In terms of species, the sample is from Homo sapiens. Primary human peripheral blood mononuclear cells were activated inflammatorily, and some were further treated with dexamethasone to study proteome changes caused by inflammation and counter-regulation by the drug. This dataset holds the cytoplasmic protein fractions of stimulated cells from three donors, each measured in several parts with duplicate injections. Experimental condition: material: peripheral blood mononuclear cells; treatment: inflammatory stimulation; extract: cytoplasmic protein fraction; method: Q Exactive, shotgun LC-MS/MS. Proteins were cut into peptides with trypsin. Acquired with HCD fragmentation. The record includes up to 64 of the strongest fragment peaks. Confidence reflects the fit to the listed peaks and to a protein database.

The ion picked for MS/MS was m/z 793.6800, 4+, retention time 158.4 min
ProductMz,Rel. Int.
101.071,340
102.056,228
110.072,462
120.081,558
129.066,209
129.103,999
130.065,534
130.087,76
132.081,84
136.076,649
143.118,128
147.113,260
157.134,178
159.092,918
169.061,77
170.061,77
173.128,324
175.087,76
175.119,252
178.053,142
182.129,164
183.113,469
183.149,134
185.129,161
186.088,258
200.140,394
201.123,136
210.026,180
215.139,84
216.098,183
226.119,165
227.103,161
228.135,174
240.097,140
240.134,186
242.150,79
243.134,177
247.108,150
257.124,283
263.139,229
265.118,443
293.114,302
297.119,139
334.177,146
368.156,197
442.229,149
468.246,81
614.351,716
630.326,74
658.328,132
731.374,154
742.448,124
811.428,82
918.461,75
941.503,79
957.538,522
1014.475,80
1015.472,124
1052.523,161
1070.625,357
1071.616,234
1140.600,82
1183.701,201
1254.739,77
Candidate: EYVKQTWNLQGQALEQAIISQKPQLEK via the M+1 peak
Estimated confidence: fairly high, 85%
Also possible: none close
Theoretical neutral mass: 3169.6772 Da
Matched intensity: 46%
Cleavages seen: 8 of 26
From protein: Tyrosine-protein kinase SYK (SYK, P43405)
Species: Homo sapiens
Measured neutral mass: 3170.691 Da (M+1 peak)
Order not shown by the fragments: E1-Y2, V3-Q16, S20-Q21, P23-E26
Explained peaks: 129.10 y1-H2O | 159.09 imm(W) | 614.35 y5 | 136.08 imm(Y) | 957.54 y8 | 265.12 a2 | 1070.63 y9 | 101.07 imm(Q) | 293.11 b2 | 257.12 GQA internal | 147.11 y1 | 102.06 a1 | 1183.70 y10 | 731.37 b6-H2O | 442.23 QALE internal | 742.45 y6 | 468.25 PQLE internal | 1254.74 y11 | 130.09 y1-NH3 | 630.33 b5-H2O